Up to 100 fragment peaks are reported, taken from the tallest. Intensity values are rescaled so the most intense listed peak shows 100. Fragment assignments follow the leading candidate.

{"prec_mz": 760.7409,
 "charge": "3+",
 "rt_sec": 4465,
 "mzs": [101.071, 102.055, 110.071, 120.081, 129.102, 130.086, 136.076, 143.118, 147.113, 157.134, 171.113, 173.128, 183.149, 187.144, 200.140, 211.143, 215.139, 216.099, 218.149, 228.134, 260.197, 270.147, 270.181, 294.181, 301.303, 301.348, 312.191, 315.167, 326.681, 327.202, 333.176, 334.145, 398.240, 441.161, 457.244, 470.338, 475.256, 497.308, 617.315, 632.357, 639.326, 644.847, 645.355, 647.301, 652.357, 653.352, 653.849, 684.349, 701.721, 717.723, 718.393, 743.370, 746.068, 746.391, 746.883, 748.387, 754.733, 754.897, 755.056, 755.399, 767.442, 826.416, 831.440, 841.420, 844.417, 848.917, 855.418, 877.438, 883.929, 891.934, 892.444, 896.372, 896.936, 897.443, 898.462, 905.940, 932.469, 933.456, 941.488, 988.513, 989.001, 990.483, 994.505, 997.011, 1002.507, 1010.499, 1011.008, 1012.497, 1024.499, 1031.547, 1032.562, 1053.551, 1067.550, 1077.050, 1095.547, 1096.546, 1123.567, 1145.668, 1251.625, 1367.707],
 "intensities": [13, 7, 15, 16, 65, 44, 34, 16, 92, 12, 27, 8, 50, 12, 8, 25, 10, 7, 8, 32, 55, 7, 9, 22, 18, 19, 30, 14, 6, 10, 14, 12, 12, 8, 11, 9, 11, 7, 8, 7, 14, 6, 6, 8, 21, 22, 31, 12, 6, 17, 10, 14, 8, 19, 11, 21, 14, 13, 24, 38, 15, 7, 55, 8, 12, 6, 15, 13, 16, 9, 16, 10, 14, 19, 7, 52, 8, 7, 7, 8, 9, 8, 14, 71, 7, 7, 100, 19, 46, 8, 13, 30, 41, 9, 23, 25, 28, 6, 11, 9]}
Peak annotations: 147.113 -> y1 +K | 260.197 -> y2 +I | 187.144 -> y3²⁺ +I | 470.338 -> y4 +P | 1145.668 -> y9 | 941.488 -> y15²⁺ | 717.723 -> y17³⁺ +RI | 743.370 -> b6 | 844.417 -> b7 +T | 855.418 -> b13²⁺ | 905.940 -> b14²⁺ +T | 1011.008 -> b16²⁺ +PI | 1067.550 -> b17²⁺ +I | 129.102 -> y1-H2O | 130.086 -> y1-NH3 | 896.936 -> b14-H2O²⁺ | 102.055 -> a1 | 754.733 -> precursor-H2O³⁺ | 755.056 -> precursor-NH3³⁺ | 294.181 -> int. TPI-H2O | 312.191 -> int. TPI | 101.071 -> Imm-Q | 136.076 -> Imm-Y | 897.443 -> b14-H2O²⁺ 13C
Likeliest peptide: ERISEQTYQLSRW[+31.9898]TPIIK [85%]
Modified residues: dioxidation on W13 | Chemical formula: C101H162N28O32 | Calculated mass: 2279.1910 Da | Bonds covered: 10 of 17 | Protein match: Syntaxin-binding protein 1 (Stxbp1, O08599) | Order taken from the database: R2-I3, S4-Q6, Y8-Q9, L10-W13

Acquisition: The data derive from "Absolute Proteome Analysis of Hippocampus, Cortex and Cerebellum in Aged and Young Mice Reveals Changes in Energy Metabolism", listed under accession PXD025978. The origin of the sample is Mus musculus. The digestion used trypsin. Acquisition details: instrument Q Exactive HF, fragmentation HCD.